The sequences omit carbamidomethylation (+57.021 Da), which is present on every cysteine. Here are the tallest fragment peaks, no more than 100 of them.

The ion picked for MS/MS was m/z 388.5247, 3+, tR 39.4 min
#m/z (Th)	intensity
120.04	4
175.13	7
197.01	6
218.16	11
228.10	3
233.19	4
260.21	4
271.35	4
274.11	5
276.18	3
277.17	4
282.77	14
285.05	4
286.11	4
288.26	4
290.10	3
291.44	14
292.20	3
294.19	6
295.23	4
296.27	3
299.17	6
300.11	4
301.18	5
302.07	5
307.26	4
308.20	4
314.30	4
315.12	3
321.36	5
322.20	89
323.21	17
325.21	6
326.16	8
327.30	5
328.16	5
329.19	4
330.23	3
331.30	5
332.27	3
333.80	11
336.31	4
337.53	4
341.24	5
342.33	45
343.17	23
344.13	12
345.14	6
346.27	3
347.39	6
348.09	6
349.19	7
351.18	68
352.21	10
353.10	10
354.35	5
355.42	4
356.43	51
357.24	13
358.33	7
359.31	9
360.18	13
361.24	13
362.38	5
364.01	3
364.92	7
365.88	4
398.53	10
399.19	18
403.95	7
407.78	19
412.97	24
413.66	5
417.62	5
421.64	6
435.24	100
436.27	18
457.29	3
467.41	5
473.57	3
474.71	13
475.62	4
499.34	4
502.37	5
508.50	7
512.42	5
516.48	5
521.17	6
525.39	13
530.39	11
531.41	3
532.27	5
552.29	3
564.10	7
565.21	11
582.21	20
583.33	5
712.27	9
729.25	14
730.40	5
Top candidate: NTHNDFIFR [0.99]
Modifications: none
Elemental formula: C52H74N16O15
Calculated mass: 1162.5520 Da
Share of listed intensity explained: 35%
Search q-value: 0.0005
Protein match: Vacuolar protein sorting-associated protein 13 VPS13 adaptor binding domain-containing protein (TCDM_08061, V5AT23)
Location: 1047-1055
Species: Trypanosoma cruzi
Observed mass: 1162.552 Da
Assignments: {"y1": 175.13, "y2": 322.20, "y3": 435.24, "y3++": 218.16, "y7++": 474.71, "y8++": 525.39, "b3": 353.10, "b5": 582.21, "b6": 729.25, "b6-NH3": 712.27, "b5-H2O++ or y4-H2O++": 282.77, "b5++ or y4++": 291.44, "b5-NH3 or y4-NH3": 565.21, "imm. F": 120.04, "y3 13C": 436.27, "b5 13C": 583.33, "b6 13C": 730.40}

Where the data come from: The origin of the sample is Trypanosoma cruzi Dm28c. The study looks for protein interactors of the mRNA export factors TcSub2 and TceIF4AIII in Trypanosoma cruzi, to find new parts of the trypanosome mRNA maturation and export machinery. Each bait purification is paired with a wild-type control purification. The sample: strain: Dm28c; genotype: wild type. The proteins had been digested by trypsin. The instrument was LTQ Orbitrap XL ETD. The fragment scans are low resolution (about ±0.5 m/z).